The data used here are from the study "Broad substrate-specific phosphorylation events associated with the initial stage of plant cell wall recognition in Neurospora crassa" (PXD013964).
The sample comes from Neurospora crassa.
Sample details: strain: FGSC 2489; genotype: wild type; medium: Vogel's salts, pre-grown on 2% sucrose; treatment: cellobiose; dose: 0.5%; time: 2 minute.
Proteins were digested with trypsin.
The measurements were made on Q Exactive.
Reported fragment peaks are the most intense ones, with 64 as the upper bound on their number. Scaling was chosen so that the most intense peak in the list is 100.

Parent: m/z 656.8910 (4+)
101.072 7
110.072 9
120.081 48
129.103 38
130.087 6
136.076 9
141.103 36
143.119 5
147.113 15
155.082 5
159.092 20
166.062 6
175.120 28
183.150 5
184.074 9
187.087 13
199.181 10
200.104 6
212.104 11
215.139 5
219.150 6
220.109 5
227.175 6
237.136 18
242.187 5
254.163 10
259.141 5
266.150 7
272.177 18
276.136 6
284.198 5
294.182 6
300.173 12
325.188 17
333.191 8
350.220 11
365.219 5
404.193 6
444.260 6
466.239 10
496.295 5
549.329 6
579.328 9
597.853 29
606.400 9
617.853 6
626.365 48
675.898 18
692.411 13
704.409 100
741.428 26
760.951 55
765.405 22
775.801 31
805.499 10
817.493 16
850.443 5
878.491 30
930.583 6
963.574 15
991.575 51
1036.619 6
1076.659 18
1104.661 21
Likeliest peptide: LWPRPDLLILGVGPSLRPLSPATR
Match confidence: 99%
Modifications: none | Calculated monoisotopic mass: 2623.5326 Da | Bonds covered: 15 of 23 | Taxon: Neurospora crassa | Precursor neutral mass: 2623.535 Da | Stretches of unproven order: L1-W2, P3-R4, P5-D6, S15-R17, P18-L19, P21-T23
Assigned peaks:
- y1, 175.120
- y4, 444.260
- y5^2, 266.150
- y7, 741.428
- y10^2, 549.329
- y11^2, 597.853
- y12^2, 626.365
- y13^2, 675.898
- y14^2, 704.409
- y15^2, 760.951
- y16^2, 817.493
- y18^2, 930.583
- y20^2, 1036.619
- y22^3, 775.801
- b2, 300.173
- b6, 765.405
- b7, 878.491
- b8, 991.575
- b8^2, 496.295
- b9, 1104.661
- y2-NH3, 259.141
- y12-NH3^2, 617.853
- a2, 272.177
- a9, 1076.659
- internal-GP, 155.082
- internal-LL-CO, 199.181
- internal-LL, 227.175
- internal-PR, 254.163
- internal-ILG, 284.198
- internal-PRPD, 466.239
- internal-PRPDL, 579.328
- internal-PRPDLL, 692.411
- immonium W, 159.092